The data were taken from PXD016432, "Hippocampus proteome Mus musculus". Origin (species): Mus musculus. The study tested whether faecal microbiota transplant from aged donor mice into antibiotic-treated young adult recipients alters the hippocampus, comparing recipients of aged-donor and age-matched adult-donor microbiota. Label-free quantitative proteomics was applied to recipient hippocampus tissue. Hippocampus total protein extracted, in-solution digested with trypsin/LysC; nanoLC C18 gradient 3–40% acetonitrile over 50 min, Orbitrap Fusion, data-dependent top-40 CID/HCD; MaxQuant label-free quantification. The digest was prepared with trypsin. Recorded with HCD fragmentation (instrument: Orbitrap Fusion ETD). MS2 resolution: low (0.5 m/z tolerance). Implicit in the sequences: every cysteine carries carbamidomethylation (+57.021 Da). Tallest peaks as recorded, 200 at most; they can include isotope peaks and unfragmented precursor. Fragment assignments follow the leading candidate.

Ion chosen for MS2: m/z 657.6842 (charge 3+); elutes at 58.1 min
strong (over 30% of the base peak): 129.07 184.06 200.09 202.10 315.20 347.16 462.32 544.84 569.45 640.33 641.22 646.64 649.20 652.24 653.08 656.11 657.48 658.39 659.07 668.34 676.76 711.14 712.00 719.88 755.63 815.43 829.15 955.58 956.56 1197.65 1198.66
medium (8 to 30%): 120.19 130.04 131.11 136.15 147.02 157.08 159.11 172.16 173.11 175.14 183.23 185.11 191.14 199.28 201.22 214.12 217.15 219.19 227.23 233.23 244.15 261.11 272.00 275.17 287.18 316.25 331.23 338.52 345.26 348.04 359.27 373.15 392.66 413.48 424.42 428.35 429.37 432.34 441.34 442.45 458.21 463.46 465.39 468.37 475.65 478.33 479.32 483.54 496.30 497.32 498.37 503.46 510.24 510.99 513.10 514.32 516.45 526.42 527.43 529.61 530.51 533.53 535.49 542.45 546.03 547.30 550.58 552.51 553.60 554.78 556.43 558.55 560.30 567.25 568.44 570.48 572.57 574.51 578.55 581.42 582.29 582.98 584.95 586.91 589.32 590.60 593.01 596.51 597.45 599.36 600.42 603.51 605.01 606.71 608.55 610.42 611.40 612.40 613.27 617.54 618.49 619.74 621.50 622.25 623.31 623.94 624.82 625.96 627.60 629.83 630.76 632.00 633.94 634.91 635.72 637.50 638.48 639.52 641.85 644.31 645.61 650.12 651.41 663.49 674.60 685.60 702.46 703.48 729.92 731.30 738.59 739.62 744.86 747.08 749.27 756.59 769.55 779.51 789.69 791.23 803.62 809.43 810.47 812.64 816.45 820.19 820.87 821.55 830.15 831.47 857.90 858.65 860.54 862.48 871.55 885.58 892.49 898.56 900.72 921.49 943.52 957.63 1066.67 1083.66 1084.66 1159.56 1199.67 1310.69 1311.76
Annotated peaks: 331.23 (y_3 +ALK) | 468.37 (y_4 +H) | 569.45 (y_5 +T) | 769.55 (y_7 +SI) | 898.56 (y_8 +E) | 955.58 (y_9 +G) | 478.33 (y_9^2+) | 1083.66 (y_10 +Q) | 542.45 (y_10^2+) | 1197.65 (y_11 +N) | 599.36 (y_11^2+) | 1310.69 (y_12 +I) | 719.88 (y_13^2+ +Q) | 755.63 (y_14^2+ +A) | 829.15 (y_15^2+ +F) | 885.58 (y_16^2+ +L) | 202.10 (b_2 +(+43.01)-SA) | 315.20 (b_3 +L) | 462.32 (b_4 +F) | 129.07 (y_1-18) | 184.06 (b_2-18) | 644.31 (b_6-17) | 287.18 (a_3) | 120.19 (imm(F)) | 463.46 (b_4 isotope) | 570.48 (y_5 isotope) | 956.56 (y_9 isotope) | 1084.66 (y_10 isotope) | 1198.66 (y_11 isotope) | 1311.76 (y_12 isotope)
Hits:
  (+43.01)-SALFAQINQGESITHALK (85%)
Molecular formula: C86H139N25O28
Mass error: +4.4 ppm
Share of listed intensity explained: 25%
Source protein: Adenylyl cyclase-associated protein 1 (Cap1, P40124)
Protein's organism: Mus musculus